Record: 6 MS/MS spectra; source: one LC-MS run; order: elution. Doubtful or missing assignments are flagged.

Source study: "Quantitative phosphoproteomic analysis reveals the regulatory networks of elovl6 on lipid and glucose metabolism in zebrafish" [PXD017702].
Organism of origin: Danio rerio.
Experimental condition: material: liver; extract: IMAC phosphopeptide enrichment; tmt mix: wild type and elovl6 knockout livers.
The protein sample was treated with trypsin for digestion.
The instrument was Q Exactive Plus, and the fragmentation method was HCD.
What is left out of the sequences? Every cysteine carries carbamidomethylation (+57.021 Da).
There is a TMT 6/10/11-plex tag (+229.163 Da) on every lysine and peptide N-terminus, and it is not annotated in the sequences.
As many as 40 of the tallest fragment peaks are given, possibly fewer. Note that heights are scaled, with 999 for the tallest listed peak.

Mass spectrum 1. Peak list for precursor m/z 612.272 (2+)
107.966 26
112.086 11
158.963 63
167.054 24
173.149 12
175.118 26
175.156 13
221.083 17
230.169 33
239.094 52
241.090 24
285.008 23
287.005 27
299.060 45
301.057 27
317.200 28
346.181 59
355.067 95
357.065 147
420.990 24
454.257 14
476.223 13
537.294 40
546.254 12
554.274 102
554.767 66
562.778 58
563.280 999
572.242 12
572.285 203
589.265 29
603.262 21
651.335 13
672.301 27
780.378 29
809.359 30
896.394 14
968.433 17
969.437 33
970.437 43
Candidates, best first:
#1 SHT(+79.97)NEGNR (99%)
Elemental formula: C42[13C]4H76N16[15N]O20P | Calculated monoisotopic mass: 1222.5295 Da | Bonds covered: 5 of 7
Ions assigned:
mz,ion
112.086,imm. R-NH3
175.118,y1
230.169,intact tag
317.200,b1
346.181,y3
454.257,b2
476.223,b7-H3PO4^2
537.294,b3-H3PO4
563.280,precursor-H3PO4^2
572.242,y5-NH3
589.265,y5
603.262,precursor-H2O^2
651.335,b4-H3PO4
672.301,y6-H3PO4
780.378,b5-H3PO4
809.359,y7-H3PO4

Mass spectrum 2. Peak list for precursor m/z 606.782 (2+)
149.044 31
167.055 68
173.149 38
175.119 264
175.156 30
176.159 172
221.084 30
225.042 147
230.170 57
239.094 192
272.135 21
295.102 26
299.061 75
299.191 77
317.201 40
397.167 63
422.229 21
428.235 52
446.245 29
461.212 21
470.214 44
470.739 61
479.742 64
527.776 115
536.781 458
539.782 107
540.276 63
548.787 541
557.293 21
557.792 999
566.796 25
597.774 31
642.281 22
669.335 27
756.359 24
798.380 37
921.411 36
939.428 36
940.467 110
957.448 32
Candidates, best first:
#1 S(+79.97)PASDRDR (45%)
#2 SPAS(+79.97)DRDR (45%)
The fragments leave the site open.
Ions assigned, assuming the first:
mz,ion
175.119,y1
230.170,intact tag
272.135,y2-H2O
397.167,b1
428.235,y3-H2O
446.245,y3
470.739,b7-H3PO4^2
557.792,precursor-H3PO4^2
597.774,precursor-H2O^2
642.281,internal-PASDRD
669.335,b5-H3PO4
798.380,y7-H2O
940.467,b7-H3PO4

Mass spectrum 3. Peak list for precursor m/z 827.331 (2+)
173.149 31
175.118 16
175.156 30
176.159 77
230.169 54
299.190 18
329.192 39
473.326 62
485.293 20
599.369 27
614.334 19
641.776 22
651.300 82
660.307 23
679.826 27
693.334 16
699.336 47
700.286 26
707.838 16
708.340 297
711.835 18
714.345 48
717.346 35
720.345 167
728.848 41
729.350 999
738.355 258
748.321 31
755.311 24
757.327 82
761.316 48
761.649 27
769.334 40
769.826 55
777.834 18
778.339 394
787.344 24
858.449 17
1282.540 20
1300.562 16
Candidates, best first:
#1 S(+79.97)S(+79.97)SMEEERPGR (40%)
#2 S(+79.97)SS(+79.97)MEEERPGR (40%)
#3 SS(+79.97)S(+79.97)MEEERPGR (5%)
The fragments leave the site open.
Ions assigned, assuming the first:
mz,ion
175.118,y1
230.169,intact tag
329.192,y3
485.293,y4
614.334,y5
778.339,precursor-H3PO4^2

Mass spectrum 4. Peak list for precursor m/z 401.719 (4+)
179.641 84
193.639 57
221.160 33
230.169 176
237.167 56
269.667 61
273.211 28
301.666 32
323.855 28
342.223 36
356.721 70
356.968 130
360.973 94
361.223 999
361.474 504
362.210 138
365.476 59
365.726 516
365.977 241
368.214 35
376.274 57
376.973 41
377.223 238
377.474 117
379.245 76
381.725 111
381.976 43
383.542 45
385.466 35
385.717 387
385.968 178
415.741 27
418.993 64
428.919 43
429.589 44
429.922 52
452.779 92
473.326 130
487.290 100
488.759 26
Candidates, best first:
#1 RM(+15.99)S(+79.97)FQRPK (99%)
Elemental formula: C61[13C]8H117N18[15N]2O19PS | Calculated monoisotopic mass: 1602.8471 Da | Bonds covered: 5 of 7
Ions assigned:
mz,ion
193.639,b1^2
230.169,intact tag
237.167,y2^2
301.666,b3-H3PO4^2
376.274,y1
377.223,precursor-H3PO4^4
377.474,precursor-H3PO4^4 M+1
379.245,y4^2
385.717,precursor-CH4SO^4
385.968,precursor-CH4SO^4 M+1
452.779,y5^2
473.326,y2
487.290,y6-H3PO4^2

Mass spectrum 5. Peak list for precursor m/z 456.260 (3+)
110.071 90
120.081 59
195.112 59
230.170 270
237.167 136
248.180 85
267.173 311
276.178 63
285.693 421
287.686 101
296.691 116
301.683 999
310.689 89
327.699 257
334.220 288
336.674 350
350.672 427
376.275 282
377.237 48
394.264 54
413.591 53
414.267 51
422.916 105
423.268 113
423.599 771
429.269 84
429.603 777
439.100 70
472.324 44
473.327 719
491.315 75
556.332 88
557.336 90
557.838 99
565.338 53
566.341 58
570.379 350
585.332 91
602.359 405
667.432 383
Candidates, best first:
#1 FRS(+79.97)PPPK (99%)
Elemental formula: C55[13C]8H102N13[15N]2O16P | Calculated monoisotopic mass: 1365.7576 Da | Bonds covered: 6 of 6
Ions assigned:
mz,ion
120.081,imm. F
195.112,internal-PP
230.170,intact tag
237.167,y2^2
267.173,b2^2
285.693,y3^2
301.683,b3-H3PO4^2
334.220,y4^2
350.672,b3^2
376.275,y1
377.237,b1
423.599,precursor-H3PO4^3
473.327,y2
570.379,y3
602.359,b3-H3PO4
667.432,y4

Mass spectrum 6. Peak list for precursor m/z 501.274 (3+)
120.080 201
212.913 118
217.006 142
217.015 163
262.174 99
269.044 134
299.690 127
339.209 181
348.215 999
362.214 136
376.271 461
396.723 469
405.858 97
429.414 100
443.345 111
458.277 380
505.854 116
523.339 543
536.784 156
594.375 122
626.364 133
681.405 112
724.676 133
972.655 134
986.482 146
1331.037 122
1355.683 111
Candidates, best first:
#1 IDVS(+79.97)PSAFK (99%)
Elemental formula: C60[13C]8H111N12[15N]2O21P | Calculated monoisotopic mass: 1500.7995 Da | Bonds covered: 5 of 8
Ions assigned:
mz,ion
120.080,imm. F
262.174,y2^2
376.271,y1
458.277,b2
523.339,y2
594.375,y3
626.364,b4-H3PO4
681.405,y4